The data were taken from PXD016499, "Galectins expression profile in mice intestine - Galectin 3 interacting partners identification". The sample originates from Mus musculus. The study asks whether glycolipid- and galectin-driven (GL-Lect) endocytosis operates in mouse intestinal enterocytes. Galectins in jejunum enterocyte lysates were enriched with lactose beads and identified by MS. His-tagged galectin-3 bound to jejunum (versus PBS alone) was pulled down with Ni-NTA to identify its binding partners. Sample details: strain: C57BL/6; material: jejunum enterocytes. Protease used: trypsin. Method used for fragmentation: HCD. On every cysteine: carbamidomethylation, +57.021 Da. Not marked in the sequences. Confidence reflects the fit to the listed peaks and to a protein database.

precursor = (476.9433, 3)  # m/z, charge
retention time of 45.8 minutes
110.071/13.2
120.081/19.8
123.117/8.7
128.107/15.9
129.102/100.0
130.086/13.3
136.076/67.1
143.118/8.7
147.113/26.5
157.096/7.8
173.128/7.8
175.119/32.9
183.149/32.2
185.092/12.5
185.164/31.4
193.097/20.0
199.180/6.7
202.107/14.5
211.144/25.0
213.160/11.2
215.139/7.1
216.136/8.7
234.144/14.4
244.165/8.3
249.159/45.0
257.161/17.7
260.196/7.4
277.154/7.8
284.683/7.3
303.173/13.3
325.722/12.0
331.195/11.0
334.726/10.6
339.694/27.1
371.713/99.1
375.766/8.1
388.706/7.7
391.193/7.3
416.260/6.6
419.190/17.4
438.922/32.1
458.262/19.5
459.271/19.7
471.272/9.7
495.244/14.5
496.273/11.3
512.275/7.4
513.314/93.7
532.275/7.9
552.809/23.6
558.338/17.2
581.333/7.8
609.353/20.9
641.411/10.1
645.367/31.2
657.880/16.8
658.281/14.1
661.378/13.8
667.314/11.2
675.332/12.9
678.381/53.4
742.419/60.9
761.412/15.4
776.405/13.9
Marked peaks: none made
ID: unknown